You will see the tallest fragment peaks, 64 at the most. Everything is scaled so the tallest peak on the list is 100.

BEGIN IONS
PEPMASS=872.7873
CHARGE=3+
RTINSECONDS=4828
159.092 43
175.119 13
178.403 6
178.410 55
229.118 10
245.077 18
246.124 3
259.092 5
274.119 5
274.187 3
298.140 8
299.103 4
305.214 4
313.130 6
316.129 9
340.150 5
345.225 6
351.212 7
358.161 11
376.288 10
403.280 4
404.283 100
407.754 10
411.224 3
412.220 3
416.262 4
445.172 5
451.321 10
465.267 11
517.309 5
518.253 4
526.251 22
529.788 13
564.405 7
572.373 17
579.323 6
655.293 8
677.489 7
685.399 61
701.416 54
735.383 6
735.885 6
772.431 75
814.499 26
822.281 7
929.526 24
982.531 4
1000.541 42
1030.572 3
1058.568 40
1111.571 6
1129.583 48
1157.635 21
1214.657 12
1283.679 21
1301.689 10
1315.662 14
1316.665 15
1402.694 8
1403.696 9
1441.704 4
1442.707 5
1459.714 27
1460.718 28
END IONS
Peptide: (tmtpro)-VPAELDEVGSWEEVSPATAAVR
Estimated confidence: 99%
Modified residues: a TMTpro tag on the N-terminus
Mass error: -0.1 ppm
Share of listed intensity explained: 84%
Bond coverage: 18 of 21
Precursor neutral mass: 2615.340 Da
Residues whose order the peaks leave open: P2-A3, E13-V14, P16-A17
Annotated peaks:
  404.28 b1
  772.43 y8
  685.40 y7
  701.42 b4
  1129.58 y11
  159.09 imm(W)
  1000.54 y10
  1058.57 b7
  1460.72 y14 iso1
  1459.71 y14
  814.50 b5
  929.53 b6
  526.25 int PAELD
  1157.64 b8
  1283.68 b10-H2O
  245.08 int DE
  572.37 b3
  1316.67 y12 iso1
  1315.66 y12
  175.12 y1
  1214.66 b9
  358.16 int ELD
  1301.69 b10
  376.29 a1
  229.12 int LD
  1403.70 y13 iso1
  316.13 int WE
  655.29 int PAELDE
  1402.69 y13
  298.14 int PAE
  1111.57 y11-H2O
  345.23 y3
  445.17 int WEE
  1442.71 y14-H2O iso1
  340.15 int ELD-H2O
  274.12 int SW
  259.09 int EE
  517.31 y5
  305.21 intact tag
  416.26 y4
  982.53 y10-H2O
  1441.70 y14-H2O
  412.22 int PATAA
  246.12 int SW-CO
  274.19 y2
  1030.57 a7
  411.22 int PAEL

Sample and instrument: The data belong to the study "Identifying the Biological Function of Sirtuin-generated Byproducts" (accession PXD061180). Biological source: Homo sapiens. The sample: strain: HCT116; material: cell lysate; extract: soluble fraction after 48-58 °C heat gradient; multiplexed treatments: water control, O-acetyl-ADP-ribose, ADP-ribose, nicotinamide, NAD, AMP (1 mM each). Cleaved with trypsin. Precursors were fragmented using HCD; instrument: Orbitrap Fusion Lumos.